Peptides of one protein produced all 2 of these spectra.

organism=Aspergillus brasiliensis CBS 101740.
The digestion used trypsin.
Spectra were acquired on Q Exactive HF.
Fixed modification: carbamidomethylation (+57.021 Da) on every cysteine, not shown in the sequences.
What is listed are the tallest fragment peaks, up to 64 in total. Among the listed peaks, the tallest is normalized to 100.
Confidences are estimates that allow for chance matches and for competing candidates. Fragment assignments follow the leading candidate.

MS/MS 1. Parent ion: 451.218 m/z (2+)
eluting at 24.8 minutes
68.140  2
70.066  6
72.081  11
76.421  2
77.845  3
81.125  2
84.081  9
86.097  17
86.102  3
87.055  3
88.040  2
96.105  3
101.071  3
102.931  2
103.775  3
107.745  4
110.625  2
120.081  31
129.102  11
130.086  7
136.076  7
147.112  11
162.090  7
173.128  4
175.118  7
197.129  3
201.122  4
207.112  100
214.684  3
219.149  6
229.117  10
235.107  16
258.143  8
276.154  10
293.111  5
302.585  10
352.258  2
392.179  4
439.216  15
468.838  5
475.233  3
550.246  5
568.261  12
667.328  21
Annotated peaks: [(147.112, "y1 +K"), (276.154, "y2 +E"), (439.216, "y3 +Y"), (568.261, "y4 +E"), (667.328, "y5 +V"), (235.107, "b2 +SF"), (129.102, "y1-H2O"), (130.086, "y1-NH3"), (258.143, "y2-H2O"), (550.246, "y4-H2O"), (207.112, "a2"), (201.122, "VE-CO internal"), (229.117, "VE internal"), (293.111, "EY internal"), (392.179, "VEY internal"), (72.081, "imm V"), (84.081, "imm K-NH3"), (120.081, "imm F"), (136.076, "imm Y")]
What it could be:
1) SFVEYEK (confidence 99%)

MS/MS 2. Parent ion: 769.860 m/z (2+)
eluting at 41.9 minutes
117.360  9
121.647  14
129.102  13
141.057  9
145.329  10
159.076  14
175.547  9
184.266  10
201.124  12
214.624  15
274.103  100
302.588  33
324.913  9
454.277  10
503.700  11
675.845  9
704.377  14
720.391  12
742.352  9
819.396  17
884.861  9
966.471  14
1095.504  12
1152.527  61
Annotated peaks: [(454.277, "y4"), (704.377, "y6 +SY"), (819.396, "y7 +D"), (966.471, "y8 +F"), (1095.504, "y9 +E"), (1152.527, "y10 +G"), (159.076, "b2 +TG"), (274.103, "b3 +D"), (129.102, "y1-H2O")]
What it could be:
1) TGDIGEFDSYGHLK (confidence 99%)

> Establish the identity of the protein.
AMP-dependent synthetase/ligase domain-containing protein (ASPBRDRAFT_43208, A0A1L9UJP5).

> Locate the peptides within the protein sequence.
SFVEYEK (119-125), TGDIGEFDSYGHLK (544-557).

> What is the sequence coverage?
Coverage by residue: 21 of 703 (3%).